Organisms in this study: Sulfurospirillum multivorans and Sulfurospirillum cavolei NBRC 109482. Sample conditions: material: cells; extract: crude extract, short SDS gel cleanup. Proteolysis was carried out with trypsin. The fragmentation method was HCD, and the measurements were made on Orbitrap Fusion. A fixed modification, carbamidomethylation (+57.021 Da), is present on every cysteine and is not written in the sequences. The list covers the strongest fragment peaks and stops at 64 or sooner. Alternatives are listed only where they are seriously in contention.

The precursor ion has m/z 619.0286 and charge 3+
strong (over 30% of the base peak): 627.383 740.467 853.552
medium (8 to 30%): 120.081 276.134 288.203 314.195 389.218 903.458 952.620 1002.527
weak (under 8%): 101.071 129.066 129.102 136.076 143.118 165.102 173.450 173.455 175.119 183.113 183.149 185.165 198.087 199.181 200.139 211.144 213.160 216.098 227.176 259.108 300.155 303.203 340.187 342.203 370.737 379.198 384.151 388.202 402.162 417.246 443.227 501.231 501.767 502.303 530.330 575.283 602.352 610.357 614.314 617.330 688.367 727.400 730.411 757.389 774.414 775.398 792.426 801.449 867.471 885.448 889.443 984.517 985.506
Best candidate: FQLIDASQVLLPLEIR, probability 99%
Chemical formula: C86H143N21O24
Precursor mass error: +1.3 ppm
Backbone bonds with an ion: 14 of 15
Species: Sulfurospirillum multivorans
What each peak is:
imm(Q) 101.071
imm(F) 120.081
y(1) 175.119
int(LP-CO) 183.149
int(VL-CO) 185.165
int(SQ-H2O) 198.087
int(LI-CO) 199.181
int(LP) 211.144
int(VL) 213.160
int(SQ) 216.098
int(LI) 227.176
b(2)-NH3 259.108
b(2) 276.134
y(2) 288.203
int(IDA) 300.155
y(5)^2 314.195
int(PLE) 340.187
int(LID) 342.203
y(6)^2 370.737
b(3) 389.218
int(DASQ) 402.162
y(3) 417.246
b(4) 502.303
y(4) 530.330
y(5)-NH3 610.357
b(5) 617.330
y(5) 627.383
b(6) 688.367
y(6) 740.467
b(7)-H2O 757.389
b(7) 775.398
y(7) 853.552
b(8)-H2O 885.448
b(8) 903.458
y(8) 952.620
b(9)-H2O 984.517
b(9)-NH3 985.506
b(9) 1002.527